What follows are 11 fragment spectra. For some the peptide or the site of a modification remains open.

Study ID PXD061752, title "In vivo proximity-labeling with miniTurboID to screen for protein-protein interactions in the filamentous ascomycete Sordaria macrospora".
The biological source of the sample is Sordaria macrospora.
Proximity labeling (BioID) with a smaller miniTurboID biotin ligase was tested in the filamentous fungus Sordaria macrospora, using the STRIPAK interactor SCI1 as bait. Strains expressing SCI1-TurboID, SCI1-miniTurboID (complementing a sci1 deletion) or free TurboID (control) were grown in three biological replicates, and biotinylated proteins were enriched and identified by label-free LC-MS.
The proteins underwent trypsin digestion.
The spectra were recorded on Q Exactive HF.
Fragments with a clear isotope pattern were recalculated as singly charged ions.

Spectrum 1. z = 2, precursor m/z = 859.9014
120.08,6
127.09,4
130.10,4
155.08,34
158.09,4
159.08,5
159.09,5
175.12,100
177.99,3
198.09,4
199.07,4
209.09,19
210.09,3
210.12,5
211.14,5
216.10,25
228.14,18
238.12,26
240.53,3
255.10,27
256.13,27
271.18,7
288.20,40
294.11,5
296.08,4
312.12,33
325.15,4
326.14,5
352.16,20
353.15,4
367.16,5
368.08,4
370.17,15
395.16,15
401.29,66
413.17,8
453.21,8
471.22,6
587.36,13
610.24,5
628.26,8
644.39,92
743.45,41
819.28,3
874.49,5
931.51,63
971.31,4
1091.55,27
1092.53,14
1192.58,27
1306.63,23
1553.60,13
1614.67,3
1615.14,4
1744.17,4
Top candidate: [Formyl]-EPGTNTC[Carbamidomethyl]GMVGWLIR
Certainty: high, 85%
Not ruled out: something unlisted [very low, 15%]
Modified residues: formylation on the N-terminus and carbamidomethylation on C7 | Elemental formula: C73H115N21O23S2 | Monoisotopic mass: 1717.7916 Da | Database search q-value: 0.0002
Ion assignments: 175.12 = y1, 288.20 = y2, 401.29 = y3, 587.36 = y4, 644.39 = y5, 743.45 = y6, 874.49 = y7, 931.51 = y8, 1091.55 = y9, 1192.58 = y10, 1306.63 = y11, 255.10 = b2, 312.12 = b3, 413.17 = b4, 628.26 = b6, 158.09 = y1-NH3, 271.18 = y2-NH3, 294.11 = b3-H2O, 395.16 = b4-H2O, 610.24 = b6-H2O, 127.09 = internal PG-CO, 155.08 = internal PG, 159.08 = internal GT, 198.09 = internal TN-H2O, 216.10 = internal TN, 238.12 = internal PGT-H2O, 256.13 = internal PGT, 370.17 = internal PGTN, 159.09 = imm. W

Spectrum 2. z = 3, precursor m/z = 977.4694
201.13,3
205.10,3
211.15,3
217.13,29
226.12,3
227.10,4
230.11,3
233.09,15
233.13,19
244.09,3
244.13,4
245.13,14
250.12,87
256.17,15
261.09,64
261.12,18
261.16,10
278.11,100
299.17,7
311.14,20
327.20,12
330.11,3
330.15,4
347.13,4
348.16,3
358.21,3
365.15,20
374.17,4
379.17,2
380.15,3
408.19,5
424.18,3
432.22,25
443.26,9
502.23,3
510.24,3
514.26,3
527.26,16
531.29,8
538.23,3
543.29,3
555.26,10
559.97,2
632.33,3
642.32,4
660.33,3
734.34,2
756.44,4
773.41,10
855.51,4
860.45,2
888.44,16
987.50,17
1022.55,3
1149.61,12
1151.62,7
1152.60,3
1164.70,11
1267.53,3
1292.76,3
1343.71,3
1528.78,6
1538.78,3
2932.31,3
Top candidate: NYSPYYNTIDDLKDQIVDLT[Formyl]VGNNK
Certainty: low, 40%
Not ruled out: something unlisted [low, 60%]
Ion assignments: 261.16 = y2, 432.22 = y4, 531.29 = y5, 660.33 = y6, 773.41 = y7, 888.44 = y8, 987.50 = y9, 278.11 = b2, 365.15 = b3, 244.13 = y2-NH3, 514.26 = y5-NH3, 642.32 = y6-H2O, 261.09 = b2-NH3, 347.13 = b3-H2O, 250.12 = a2, 233.13 = internal PY-CO, 244.09 = internal DQ, 261.12 = internal PY, 348.16 = internal YSP, 424.18 = internal PYY, 538.23 = internal PYYN

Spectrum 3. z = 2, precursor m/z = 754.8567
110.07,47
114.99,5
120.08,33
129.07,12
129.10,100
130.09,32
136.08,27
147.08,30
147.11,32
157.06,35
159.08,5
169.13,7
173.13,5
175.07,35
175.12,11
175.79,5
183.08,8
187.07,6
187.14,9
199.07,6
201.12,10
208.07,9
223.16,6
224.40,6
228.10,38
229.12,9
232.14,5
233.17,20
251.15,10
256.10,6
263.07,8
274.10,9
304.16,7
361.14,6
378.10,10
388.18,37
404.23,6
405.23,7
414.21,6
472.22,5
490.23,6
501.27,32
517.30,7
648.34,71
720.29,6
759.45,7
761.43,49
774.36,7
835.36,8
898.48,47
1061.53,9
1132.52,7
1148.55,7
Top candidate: SSADSYHLFIN[Ammonia-loss]GSK
Certainty: moderate, 70%
Not ruled out: something unlisted [very low, 30%]
Ion assignments: 147.11 = y1, 388.18 = y4, 501.27 = y5, 648.34 = y6, 761.43 = y7, 898.48 = y8, 1061.53 = y9, 1148.55 = y10, 175.07 = b2, 361.14 = b4, 129.10 = y1-H2O, 130.09 = y1-NH3, 157.06 = b2-H2O, 228.10 = b3-H2O, 147.08 = a2, 159.08 = internal SA, 187.07 = internal AD, 223.16 = internal HL-CO, 251.15 = internal HL, 274.10 = internal SAD, 110.07 = imm. H, 120.08 = imm. F, 136.08 = imm. Y

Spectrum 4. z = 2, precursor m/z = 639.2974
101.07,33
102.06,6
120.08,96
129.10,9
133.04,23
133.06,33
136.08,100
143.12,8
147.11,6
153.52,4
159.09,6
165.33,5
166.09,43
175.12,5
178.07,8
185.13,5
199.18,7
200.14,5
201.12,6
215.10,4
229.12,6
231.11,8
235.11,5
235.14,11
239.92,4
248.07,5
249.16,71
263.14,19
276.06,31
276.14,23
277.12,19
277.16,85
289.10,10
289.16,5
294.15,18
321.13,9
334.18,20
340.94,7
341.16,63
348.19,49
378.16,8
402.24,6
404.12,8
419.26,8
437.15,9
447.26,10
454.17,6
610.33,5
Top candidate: LYAVYVDC[Carbamidomethyl]QF
Certainty: very high, 99%
Modified residues: carbamidomethylation on C8 | Elemental formula: C60H84N12O17S | Monoisotopic mass: 1276.5798 Da | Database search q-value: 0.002
Ion assignments: 166.09 = y1, 294.15 = y2, 454.17 = y3, 277.16 = b2, 348.19 = b3, 447.26 = b4, 610.33 = b5, 276.14 = y2-H2O, 277.12 = y2-NH3, 437.15 = y3-NH3, 249.16 = a2, 419.26 = a4, 215.10 = internal VD, 235.11 = internal YA, 235.14 = internal VY-CO, 248.07 = internal DC[Carbamidomethyl]-CO, 263.14 = internal VY, 276.06 = internal DC[Carbamidomethyl], 289.10 = internal C[Carbamidomethyl]Q, 334.18 = internal YAV, 378.16 = internal YVD, 404.12 = internal DC[Carbamidomethyl]Q, 101.07 = imm. Q, 120.08 = imm. F, 133.04 = imm. C(cam), 136.08 = imm. Y

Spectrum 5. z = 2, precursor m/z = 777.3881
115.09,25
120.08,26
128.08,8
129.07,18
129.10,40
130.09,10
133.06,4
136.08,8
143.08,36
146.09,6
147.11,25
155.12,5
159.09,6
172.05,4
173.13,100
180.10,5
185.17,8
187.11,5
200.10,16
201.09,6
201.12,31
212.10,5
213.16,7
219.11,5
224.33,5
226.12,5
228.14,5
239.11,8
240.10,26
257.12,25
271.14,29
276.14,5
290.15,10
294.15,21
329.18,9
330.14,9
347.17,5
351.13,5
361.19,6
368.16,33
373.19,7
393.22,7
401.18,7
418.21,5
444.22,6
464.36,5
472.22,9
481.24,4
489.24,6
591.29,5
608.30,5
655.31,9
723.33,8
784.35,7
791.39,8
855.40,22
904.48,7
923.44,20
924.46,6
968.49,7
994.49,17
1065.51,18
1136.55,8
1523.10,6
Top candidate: TVQQQLAEFDVM[Oxidation]K at M+1
Certainty: very high, 99%
Modified residues: oxidation on M12 | Elemental formula: C67H109N17O23S | Monoisotopic mass: 1551.7603 Da | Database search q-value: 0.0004
Ion assignments: 147.11 = y1, 294.15 = y2, 393.22 = y3, 655.31 = y5, 784.35 = y6, 855.40 = y7, 968.49 = y8, 201.12 = b2, 329.18 = b3, 129.10 = y1-H2O, 130.09 = y1-NH3, 276.14 = y2-H2O, 791.39 = y7-CH4SO, 904.48 = y8-CH4SO, 173.13 = a2, 120.08 = imm. F

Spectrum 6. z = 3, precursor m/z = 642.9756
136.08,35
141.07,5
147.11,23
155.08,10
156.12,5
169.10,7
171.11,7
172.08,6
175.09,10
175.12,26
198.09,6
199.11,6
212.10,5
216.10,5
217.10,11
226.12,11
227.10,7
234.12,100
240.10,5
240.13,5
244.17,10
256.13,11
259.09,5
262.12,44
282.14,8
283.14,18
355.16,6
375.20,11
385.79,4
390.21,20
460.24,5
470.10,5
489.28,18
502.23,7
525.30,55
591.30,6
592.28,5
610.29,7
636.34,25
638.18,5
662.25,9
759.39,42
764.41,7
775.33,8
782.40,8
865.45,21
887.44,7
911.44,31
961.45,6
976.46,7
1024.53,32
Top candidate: SREEC[Carbamidomethyl]INTATQFVSQR at M+1
Certainty: very high, 98%
Modified residues: carbamidomethylation on C5 | Elemental formula: C78H128N26O29S | Monoisotopic mass: 1924.9061 Da | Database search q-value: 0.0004
Ion assignments: 175.12 = y1, 390.21 = y3, 489.28 = y4, 636.34 = y5, 764.41 = y6, 865.45 = y7, 502.23 = b4, 662.25 = b5, 775.33 = b6, 460.24 = y8-NH3++, 911.44 = y15-NH3++, 375.20 = internal QFV

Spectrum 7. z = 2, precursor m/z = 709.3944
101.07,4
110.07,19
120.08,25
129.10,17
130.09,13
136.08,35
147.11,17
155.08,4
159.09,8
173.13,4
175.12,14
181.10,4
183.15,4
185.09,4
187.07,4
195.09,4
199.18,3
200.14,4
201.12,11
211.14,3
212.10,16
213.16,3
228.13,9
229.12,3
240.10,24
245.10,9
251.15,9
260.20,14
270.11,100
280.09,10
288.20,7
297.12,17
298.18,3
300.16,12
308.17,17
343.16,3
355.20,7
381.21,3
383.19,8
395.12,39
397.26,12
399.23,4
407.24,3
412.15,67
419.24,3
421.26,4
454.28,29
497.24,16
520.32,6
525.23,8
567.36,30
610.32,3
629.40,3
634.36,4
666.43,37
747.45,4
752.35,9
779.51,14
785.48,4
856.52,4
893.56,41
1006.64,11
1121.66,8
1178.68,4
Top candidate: [Formyl]-NPGDINIVLGHLK
Certainty: high, 90%
Modified residues: formylation on the N-terminus | Elemental formula: C63H104N18O19 | Monoisotopic mass: 1416.7725 Da | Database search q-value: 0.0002
Ion assignments: 147.11 = y1, 260.20 = y2, 397.26 = y3, 454.28 = y4, 567.36 = y5, 666.43 = y6, 779.51 = y7, 893.56 = y8, 1006.64 = y9, 1121.66 = y10, 1178.68 = y11, 240.10 = b2, 297.12 = b3, 412.15 = b4, 525.23 = b5, 752.35 = b7, 129.10 = y1-H2O, 130.09 = y1-NH3, 280.09 = b3-NH3, 395.12 = b4-NH3, 212.10 = a2, 497.24 = a5, 155.08 = internal PG, 195.09 = internal GH, 200.14 = internal IN-CO, 201.12 = internal DI-CO, 213.16 = internal IV, 228.13 = internal IN, 229.12 = internal DI, 251.15 = internal HL, 270.11 = internal PGD, 308.17 = internal LGH, 343.16 = internal DIN, 383.19 = internal PGDI, 407.24 = internal VLGH, 421.26 = internal LGHL, 610.32 = internal PGDINI, 110.07 = imm. H

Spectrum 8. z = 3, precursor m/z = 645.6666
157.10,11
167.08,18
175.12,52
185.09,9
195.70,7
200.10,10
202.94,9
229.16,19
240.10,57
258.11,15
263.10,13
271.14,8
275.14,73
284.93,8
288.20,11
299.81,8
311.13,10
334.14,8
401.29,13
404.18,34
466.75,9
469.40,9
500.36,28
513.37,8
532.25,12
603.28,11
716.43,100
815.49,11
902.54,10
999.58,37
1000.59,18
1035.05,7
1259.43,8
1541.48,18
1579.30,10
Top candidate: [Formyl]-FVEQAAFDPSVSEVLLR
Certainty: high, 85%
Not ruled out: something unlisted [very low, 15%]
Modified residues: formylation on the N-terminus | Elemental formula: C88H135N21O28 | Monoisotopic mass: 1933.9785 Da | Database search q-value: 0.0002
Ion assignments: 175.12 = y1, 288.20 = y2, 401.29 = y3, 500.36 = y4, 716.43 = y6, 815.49 = y7, 902.54 = y8, 999.58 = y9, 275.14 = b2, 404.18 = b3, 532.25 = b4, 603.28 = b5, 157.10 = internal PS-CO, 167.08 = internal PS-H2O, 185.09 = internal PS, 200.10 = internal QA, 240.10 = internal EQ-H2O, 258.11 = internal EQ, 263.10 = internal FD, 271.14 = internal QAA, 334.14 = internal AFD

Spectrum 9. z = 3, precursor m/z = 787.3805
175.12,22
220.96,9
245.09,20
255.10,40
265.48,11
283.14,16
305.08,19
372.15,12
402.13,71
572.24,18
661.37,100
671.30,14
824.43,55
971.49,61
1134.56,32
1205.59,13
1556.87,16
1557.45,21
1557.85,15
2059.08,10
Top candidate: [Formyl]-EPM[Oxidation]IGVNQELAYFYPELFR
Certainty: high, 90%
Modified residues: formylation on the N-terminus and oxidation on M3 | Elemental formula: C110H158N24O32S | Monoisotopic mass: 2359.1195 Da | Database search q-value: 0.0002
Ion assignments: 175.12 = y1, 661.37 = y5, 824.43 = y6, 971.49 = y7, 1134.56 = y8, 1205.59 = y9, 255.10 = b2, 402.13 = b3, 572.24 = b5, 671.30 = b6, 245.09 = internal PM[Oxidation], 372.15 = internal NQE

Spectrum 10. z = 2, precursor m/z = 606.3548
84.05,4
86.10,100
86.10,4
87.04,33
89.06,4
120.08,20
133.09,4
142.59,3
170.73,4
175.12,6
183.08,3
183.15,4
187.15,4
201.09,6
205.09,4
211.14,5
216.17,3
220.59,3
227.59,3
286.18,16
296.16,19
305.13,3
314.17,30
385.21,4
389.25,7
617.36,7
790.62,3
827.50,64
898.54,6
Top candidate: [Formyl]-ATLAPLIDTIR
Certainty: moderate, 80%
Not ruled out: AT[Formyl]LAPLIDTIR [very low, 5%]
Ion assignments (best match): 175.12 = y1, 389.25 = y3, 617.36 = y5, 827.50 = y7, 898.54 = y8, 201.09 = b2, 314.17 = b3, 385.21 = b4, 183.08 = b2-H2O, 296.16 = b3-H2O, 286.18 = a3, 183.15 = internal PL-CO, 211.14 = internal PL, 86.10 = imm. L/I

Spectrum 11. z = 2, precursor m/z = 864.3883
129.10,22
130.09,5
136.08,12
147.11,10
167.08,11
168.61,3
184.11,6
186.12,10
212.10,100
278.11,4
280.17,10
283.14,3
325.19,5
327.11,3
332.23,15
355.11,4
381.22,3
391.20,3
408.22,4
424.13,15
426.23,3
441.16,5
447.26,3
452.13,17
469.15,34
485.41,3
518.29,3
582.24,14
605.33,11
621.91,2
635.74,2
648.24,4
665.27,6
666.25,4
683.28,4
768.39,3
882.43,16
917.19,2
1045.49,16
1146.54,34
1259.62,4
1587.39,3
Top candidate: C[Carbamidomethyl]N[Ammonia-loss]PNLTYNYSADGKK
Certainty: low, 50%
Not ruled out: C[Carbamidomethyl]NPN[Ammonia-loss]LTYNYSADGKK [very low, 25%]; something unlisted [very low, 25%]
Ion assignments (best match): 147.11 = y1, 332.23 = y3, 447.26 = y4, 518.29 = y5, 605.33 = y6, 768.39 = y7, 882.43 = y8, 1045.49 = y9, 1146.54 = y10, 1259.62 = y11, 355.11 = b3, 469.15 = b4, 582.24 = b5, 683.28 = b6, 129.10 = y1-H2O, 130.09 = y1-NH3, 452.13 = b4-NH3, 665.27 = b6-H2O, 666.25 = b6-NH3, 327.11 = a3, 441.16 = a4, 184.11 = internal PN-CO, 186.12 = internal GK, 212.10 = internal PN, 278.11 = internal YN, 325.19 = internal PNL, 426.23 = internal PNLT, 136.08 = imm. Y